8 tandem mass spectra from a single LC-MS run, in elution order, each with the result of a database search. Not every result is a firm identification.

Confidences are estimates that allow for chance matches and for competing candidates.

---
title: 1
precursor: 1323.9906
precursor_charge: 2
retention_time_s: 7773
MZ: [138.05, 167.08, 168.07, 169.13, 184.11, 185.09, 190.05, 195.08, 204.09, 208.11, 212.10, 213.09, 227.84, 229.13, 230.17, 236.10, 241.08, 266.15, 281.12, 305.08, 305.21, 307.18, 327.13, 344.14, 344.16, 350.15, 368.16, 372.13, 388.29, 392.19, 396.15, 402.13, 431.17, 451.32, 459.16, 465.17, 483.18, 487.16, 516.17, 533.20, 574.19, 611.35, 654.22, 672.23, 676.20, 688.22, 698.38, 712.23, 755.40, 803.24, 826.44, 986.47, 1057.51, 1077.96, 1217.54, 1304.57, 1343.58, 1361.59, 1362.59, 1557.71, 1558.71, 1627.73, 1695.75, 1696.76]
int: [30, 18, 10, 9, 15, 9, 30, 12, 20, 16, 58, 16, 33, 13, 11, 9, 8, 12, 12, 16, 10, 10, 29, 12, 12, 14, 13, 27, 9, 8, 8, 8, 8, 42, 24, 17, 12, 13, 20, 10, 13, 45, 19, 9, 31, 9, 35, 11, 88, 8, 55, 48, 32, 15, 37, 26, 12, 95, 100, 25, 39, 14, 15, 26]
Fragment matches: internal-PN-CO (184.11), internal-DP-CO (185.09), b1 (190.05), internal-PN (212.10), internal-DP (213.09), b2-CH4SO (241.08), b2 (305.08), tag ion (305.21), internal-DPN (327.13), internal-PNC[+57.0215] (372.13), b3 (402.13), y1 (451.32), internal-PNC[+57.0215]S (459.16), internal-DPNC[+57.0215] (487.16), b4 (516.17), y2 (611.35), b5 (676.20), y3 (698.38), y4 (755.40), y5 (826.44), y6 (986.47), y7 (1057.51), y8 (1217.54), y9 (1304.57), y10-H2O (1343.58), y10 (1361.59), y10 iso1 (1362.59), y12 (1557.71), y12 iso1 (1558.71)
Likeliest peptide: [+42.0106]-M[+15.9949]DPNC[+57.0215]SC[+57.0215]S[+79.9663]PVGSC[+57.0215]AC[+57.0215]AGSC[+57.0215]K[+304.2071] 0.80 / [+42.0106]-M[+15.9949]DPNC[+57.0215]S[+79.9663]C[+57.0215]SPVGSC[+57.0215]AC[+57.0215]AGSC[+57.0215]K[+304.2071] 0.15

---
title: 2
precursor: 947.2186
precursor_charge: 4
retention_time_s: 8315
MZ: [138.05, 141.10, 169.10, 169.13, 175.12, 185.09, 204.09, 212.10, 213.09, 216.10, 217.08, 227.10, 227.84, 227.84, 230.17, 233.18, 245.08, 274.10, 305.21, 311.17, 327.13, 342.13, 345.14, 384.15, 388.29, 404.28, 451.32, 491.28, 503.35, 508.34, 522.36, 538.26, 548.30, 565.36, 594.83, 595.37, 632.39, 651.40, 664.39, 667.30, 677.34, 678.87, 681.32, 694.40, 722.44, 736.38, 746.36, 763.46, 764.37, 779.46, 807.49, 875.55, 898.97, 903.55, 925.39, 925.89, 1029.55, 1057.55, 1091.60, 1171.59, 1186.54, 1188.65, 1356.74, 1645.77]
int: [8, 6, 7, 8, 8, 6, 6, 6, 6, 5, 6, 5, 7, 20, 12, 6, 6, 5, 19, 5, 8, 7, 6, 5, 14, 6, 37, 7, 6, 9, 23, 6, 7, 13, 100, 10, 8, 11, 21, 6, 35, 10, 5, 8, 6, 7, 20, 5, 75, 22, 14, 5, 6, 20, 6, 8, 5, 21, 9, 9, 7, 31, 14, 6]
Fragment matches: internal-PA-CO (141.10), internal-PA (169.10), internal-SP (185.09), internal-SQ (216.10), internal-ES (217.08), internal-EP (227.10), internal-DE (245.08), internal-GES (274.10), tag ion (305.21), internal-PVN (311.17), internal-ATGD (345.14), y1 (451.32), b2 (491.28), y2 (522.36), internal-PPSQGA (538.26), b3 (548.30), y9++ (594.83), y3 (651.40), b4 (677.34), y11++ (678.87), y4 (722.44), a5 (736.38), b5-H2O (746.36), b5 (764.37), y5 (779.46), a8 (1029.55), b8 (1057.55), y8 (1091.60), b9 (1171.59), y9 (1188.65), y11 (1356.74)
Likeliest peptide: [+304.2071]-GEGESPPVNGTDEAAGATGDAIEPAPPSQGAEAK[+304.2071] 0.90
Elemental formula: C147[13C]14H255N39[15N]4O61
Theoretical neutral mass: 3784.8525 Da
Bonds covered: 14 of 33

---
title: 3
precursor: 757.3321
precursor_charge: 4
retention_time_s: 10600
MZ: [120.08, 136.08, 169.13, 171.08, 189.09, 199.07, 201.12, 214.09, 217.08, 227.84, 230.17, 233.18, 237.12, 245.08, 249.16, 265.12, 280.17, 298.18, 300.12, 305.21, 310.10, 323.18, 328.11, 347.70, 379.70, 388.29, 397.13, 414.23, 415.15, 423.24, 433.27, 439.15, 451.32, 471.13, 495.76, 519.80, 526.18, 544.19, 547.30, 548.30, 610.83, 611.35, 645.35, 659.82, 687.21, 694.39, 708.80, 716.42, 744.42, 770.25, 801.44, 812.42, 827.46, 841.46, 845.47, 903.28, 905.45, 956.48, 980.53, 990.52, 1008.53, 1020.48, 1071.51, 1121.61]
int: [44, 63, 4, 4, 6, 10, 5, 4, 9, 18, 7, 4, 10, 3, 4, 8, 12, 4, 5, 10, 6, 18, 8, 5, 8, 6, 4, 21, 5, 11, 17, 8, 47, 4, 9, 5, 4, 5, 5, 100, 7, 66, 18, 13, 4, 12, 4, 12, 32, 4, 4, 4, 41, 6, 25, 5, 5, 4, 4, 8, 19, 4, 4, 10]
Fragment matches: imm(F) (120.08), imm(Y) (136.08), internal-TD-CO (189.09), internal-TD-H2O (199.07), internal-VT (201.12), internal-TD (217.08), internal-TY-CO (237.12), internal-DE (245.08), internal-TY (265.12), internal-PVT-H2O (280.17), internal-PVT (298.18), tag ion (305.21), y3-CH4SO++ (347.70), y3++ (379.70), b1 (433.27), y1 (451.32), b2 (548.30), y2 (611.35), b3 (645.35), y3-CH4SO (694.39), a4 (716.42), b4 (744.42), b5-H2O (827.46), y4-CH4SO (841.46), b5 (845.47), y4 (905.45), y5-CH4SO (956.48), a6 (980.53), b6-H2O (990.52), b6 (1008.53), y5 (1020.48), y6-CH4SO (1071.51), b7 (1121.61)
Likeliest peptide: [+304.2071]-QDPVTYIS[+79.9663]ETDEEDDFM[+15.9949]C[+57.0215]K[+304.2071] 0.65 / [+304.2071]-QDPVTYISET[+79.9663]DEEDDFM[+15.9949]C[+57.0215]K[+304.2071] 0.35

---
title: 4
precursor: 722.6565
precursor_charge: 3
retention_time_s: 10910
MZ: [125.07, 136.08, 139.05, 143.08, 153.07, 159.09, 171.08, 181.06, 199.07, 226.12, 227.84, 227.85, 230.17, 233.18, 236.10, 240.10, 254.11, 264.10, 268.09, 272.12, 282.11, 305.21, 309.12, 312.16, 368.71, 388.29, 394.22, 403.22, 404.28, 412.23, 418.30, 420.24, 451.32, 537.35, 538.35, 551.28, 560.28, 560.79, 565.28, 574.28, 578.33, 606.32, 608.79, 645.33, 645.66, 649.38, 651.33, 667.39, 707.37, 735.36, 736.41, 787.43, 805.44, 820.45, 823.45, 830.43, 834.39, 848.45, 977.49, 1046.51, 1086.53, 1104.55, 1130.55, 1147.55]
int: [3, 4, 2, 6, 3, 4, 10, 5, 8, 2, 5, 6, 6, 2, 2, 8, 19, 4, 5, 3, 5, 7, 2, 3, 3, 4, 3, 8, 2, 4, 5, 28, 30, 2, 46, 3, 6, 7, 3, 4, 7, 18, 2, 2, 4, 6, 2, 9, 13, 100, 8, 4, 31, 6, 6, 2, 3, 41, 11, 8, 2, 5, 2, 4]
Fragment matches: imm(W) (159.09), tag ion (305.21), y4-H3PO4++ (368.71), y5-H3PO4++ (412.23), b1 (420.24), y1 (451.32), y2 (538.35), a2 (578.33), b2 (606.32), y3-H2O (649.38), y3 (667.39), a3 (707.37), b3 (735.36), y4-H3PO4 (736.41), a4 (820.45), y5-H3PO4 (823.45), b4-H2O (830.43), y4 (834.39), b4 (848.45), b5 (977.49), b6-H3PO4 (1046.51), b7-H3PO4 (1147.55)
Likeliest peptide: [+304.2071]-DWEIES[+79.9663]TSS[+79.9663]ESK[+304.2071] 0.90 / [+304.2071]-DWEIEST[+79.9663]SS[+79.9663]ESK[+304.2071] 0.05
Elemental formula: C74[13C]14H140N16[15N]4O38P2
Theoretical neutral mass: 2164.9464 Da
Bonds covered: 9 of 11

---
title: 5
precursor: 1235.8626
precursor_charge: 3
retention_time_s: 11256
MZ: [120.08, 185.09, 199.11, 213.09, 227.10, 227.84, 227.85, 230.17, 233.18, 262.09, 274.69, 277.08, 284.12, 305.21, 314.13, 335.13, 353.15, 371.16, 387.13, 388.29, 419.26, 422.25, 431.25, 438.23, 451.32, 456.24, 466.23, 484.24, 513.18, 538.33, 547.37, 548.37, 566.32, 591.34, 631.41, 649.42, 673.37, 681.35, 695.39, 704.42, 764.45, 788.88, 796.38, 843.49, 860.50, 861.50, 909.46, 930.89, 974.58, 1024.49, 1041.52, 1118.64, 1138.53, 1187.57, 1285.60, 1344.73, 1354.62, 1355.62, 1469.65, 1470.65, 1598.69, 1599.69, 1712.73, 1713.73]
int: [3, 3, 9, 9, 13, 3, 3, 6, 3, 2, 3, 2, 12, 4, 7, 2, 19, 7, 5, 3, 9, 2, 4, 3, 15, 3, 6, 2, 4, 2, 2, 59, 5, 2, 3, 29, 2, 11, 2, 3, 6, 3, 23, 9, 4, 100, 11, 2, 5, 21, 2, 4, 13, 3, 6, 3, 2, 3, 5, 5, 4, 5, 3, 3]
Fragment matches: imm(F) (120.08), internal-PD-CO (185.09), internal-TP (199.11), internal-PD (213.09), internal-PE (227.10), internal-NM[+15.9949] (262.09), y2++ (274.69), internal-M[+15.9949]E (277.08), internal-PEG (284.12), tag ion (305.21), internal-PDT (314.13), internal-PEGS (371.16), internal-C[+57.0215]PE (387.13), b1 (419.26), y5-H2O++ (422.25), y5++ (431.25), y1 (451.32), internal-PEGSI (484.24), a2 (538.33), y2 (548.37), b2 (566.32), y3-H2O (631.41), y3 (649.42), b3 (681.35), y4 (764.45), b4 (796.38), y5-H2O (843.49), y5 (861.50), b5 (909.46), y6 (974.58), b6 (1024.49), y8 (1118.64), b7 (1138.53), b8 (1285.60), y10 (1344.73), b9-H3PO4 (1354.62), b9-H3PO4 iso1 (1355.62), b10-H3PO4 (1469.65), b10-H3PO4 iso1 (1470.65), b11-H3PO4 (1598.69), b11-H3PO4 iso1 (1599.69), b12-H3PO4 (1712.73), b12-H3PO4 iso1 (1713.73)
Likeliest peptide: [+304.2071]-NFDDLDNFS[+79.9663]DENM[+15.9949]EDC[+57.0215]PEGSIPDTPK[+304.2071] 0.99
Elemental formula: C140[13C]14H232N33[15N]4O62PS2
Theoretical neutral mass: 3704.5669 Da
Bonds covered: 16 of 25

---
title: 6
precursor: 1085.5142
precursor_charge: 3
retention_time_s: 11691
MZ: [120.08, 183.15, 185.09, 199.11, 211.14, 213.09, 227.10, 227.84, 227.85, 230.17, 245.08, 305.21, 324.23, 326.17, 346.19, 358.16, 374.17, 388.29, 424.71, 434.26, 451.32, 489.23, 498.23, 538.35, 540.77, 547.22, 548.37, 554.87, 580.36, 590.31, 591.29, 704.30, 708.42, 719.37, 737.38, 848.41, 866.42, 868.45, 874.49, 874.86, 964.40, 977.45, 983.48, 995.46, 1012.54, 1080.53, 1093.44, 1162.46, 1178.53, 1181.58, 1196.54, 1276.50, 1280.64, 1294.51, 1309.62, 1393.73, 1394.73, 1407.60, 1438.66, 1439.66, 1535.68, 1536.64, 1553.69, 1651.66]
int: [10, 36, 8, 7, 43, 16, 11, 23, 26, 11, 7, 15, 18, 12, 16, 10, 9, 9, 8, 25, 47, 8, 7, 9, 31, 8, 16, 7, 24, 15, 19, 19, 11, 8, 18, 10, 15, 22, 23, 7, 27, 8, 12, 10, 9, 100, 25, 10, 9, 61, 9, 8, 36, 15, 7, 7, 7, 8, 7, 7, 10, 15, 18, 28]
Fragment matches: imm(F) (120.08), internal-PL-CO (183.15), internal-DP-CO (185.09), internal-TP (199.11), internal-PL (211.14), internal-DP (213.09), internal-ED (245.08), tag ion (305.21), internal-PLI (324.23), internal-DPL (326.17), internal-IED (358.16), b1 (434.26), y1 (451.32), y6++ (540.77), y2 (580.36), b3-H3PO4 (590.31), y7++ (591.29), y3 (708.42), b4-H3PO4 (737.38), b5-H3PO4 (866.42), y4 (868.45), b5 (964.40), y5 (983.48), b6-H3PO4 (995.46), y6 (1080.53), b6 (1093.44), b7-H2O (1162.46), y7 (1181.58), b8-H3PO4 (1196.54), b8-H2O (1276.50), y8 (1280.64), b8 (1294.51), b9-H3PO4 (1309.62), y9 (1393.73), y9 iso1 (1394.73), b9 (1407.60), b10-H3PO4 (1438.66), b10-H3PO4 iso1 (1439.66), b10 (1536.64), b11-H3PO4 (1553.69), b11 (1651.66)
Likeliest peptide: [+304.2071]-ESS[+79.9663]FEESNIEDPLIVTPDC[+57.0215]QEK[+304.2071] 0.65 / [+304.2071]-ES[+79.9663]SFEESNIEDPLIVTPDC[+57.0215]QEK[+304.2071] 0.30

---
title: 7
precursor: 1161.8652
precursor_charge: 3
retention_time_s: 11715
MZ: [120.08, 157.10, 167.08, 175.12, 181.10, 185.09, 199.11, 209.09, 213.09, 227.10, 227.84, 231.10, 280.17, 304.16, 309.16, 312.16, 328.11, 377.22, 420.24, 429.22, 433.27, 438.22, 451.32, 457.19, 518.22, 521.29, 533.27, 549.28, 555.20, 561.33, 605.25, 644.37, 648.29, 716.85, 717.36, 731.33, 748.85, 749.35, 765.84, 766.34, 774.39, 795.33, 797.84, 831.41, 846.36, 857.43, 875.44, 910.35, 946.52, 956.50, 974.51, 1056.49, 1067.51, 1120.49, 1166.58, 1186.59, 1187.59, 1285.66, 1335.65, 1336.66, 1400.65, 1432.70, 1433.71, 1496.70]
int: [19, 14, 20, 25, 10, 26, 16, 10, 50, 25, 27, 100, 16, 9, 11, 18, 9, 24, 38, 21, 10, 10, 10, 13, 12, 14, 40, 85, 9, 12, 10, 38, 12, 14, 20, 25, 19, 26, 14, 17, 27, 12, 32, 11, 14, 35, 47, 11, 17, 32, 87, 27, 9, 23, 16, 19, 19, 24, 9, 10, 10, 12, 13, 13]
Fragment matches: imm(F) (120.08), internal-PS-CO (157.10), internal-PS-H2O (167.08), y1 (175.12), internal-PS (185.09), internal-EP-CO (199.11), internal-EP-H2O (209.09), internal-PD (213.09), internal-EP (227.10), y2 (304.16), internal-VPD (312.16), b1 (420.24), internal-PSFGE (518.22), a2 (521.29), y4 (533.27), b2 (549.28), internal-PSFGES (605.25), y5 (648.29), y6-CH4SO (731.33), y13-H3PO4++ (748.85), y13-H3PO4++ iso1 (749.35), y13-CH4SO++ (765.84), y13-CH4SO++ iso1 (766.34), b4 (774.39), y6 (795.33), y13++ (797.84), y7-CH4SO (846.36), b5-H2O (857.43), b5 (875.44), y7 (910.35), a6 (946.52), b6-H2O (956.50), b6 (974.51), y9-CH4SO (1056.49), y9 (1120.49), b8 (1186.59), b8 iso1 (1187.59), b9 (1285.66), y13-H3PO4 (1496.70)
Likeliest peptide: [+304.2071]-DEPQTVPDVPSFGESPPLS[+79.9663]PIDM[+15.9949]DTQER 0.98
Elemental formula: C140[13C]7H229N34[15N]2O57PS
Theoretical neutral mass: 3482.5761 Da
Bonds covered: 15 of 27

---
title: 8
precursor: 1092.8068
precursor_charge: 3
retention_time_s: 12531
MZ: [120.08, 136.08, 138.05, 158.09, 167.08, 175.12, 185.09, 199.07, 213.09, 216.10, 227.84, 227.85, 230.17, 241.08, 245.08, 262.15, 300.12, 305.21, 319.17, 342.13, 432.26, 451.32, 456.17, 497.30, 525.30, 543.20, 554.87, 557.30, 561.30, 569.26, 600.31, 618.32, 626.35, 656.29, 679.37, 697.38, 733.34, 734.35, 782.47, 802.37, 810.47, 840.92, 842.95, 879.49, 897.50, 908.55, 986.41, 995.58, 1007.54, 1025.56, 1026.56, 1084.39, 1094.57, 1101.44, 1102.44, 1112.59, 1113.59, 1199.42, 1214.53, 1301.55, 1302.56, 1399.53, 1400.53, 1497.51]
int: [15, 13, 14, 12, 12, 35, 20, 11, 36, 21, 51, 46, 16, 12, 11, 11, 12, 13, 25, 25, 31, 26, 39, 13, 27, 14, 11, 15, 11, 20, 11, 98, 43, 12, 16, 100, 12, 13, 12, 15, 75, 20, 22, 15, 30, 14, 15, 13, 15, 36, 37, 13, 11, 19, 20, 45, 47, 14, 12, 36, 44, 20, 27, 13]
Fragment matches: imm(Y) (136.08), y1-NH3 (158.09), internal-SP-H2O (167.08), y1 (175.12), internal-SP (185.09), internal-PD (213.09), internal-SQ (216.10), internal-DE (245.08), y2 (262.15), internal-SPD (300.12), tag ion (305.21), y3 (319.17), internal-PDE (342.13), y4 (432.26), internal-PDEN (456.17), a2 (497.30), b2 (525.30), y5 (561.30), internal-PDENL (569.26), y6-H2O (600.31), y6 (618.32), b3 (626.35), b4-H2O (679.37), b4 (697.38), y7 (733.34), a5 (782.47), y8-H3PO4 (802.37), b5 (810.47), b6-H2O (879.49), b6 (897.50), b7-H2O (1007.54), b7 (1025.56), b7 iso1 (1026.56), y10-H3PO4 (1084.39), b8-H2O (1094.57), b8 (1112.59), b8 iso1 (1113.59), y11-H3PO4 (1199.42), y13-H3PO4 (1399.53), y13-H3PO4 iso1 (1400.53), y13 (1497.51)
Likeliest peptide: [+304.2071]-GYTALSQSPDENLVSLDS[+79.9663]DS[+79.9663]DGELGSR 0.99
Elemental formula: C123[13C]7H209N33[15N]2O59P2
Theoretical neutral mass: 3275.4081 Da
Bonds covered: 15 of 26

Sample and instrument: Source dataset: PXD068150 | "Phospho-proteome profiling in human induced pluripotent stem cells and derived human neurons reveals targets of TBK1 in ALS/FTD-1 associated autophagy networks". Organism: Homo sapiens. Conditions of this sample: method: TMTpro 18-plex, Orbitrap HCD MS2. For digestion, trypsin was used. Ion dissociation was performed by HCD.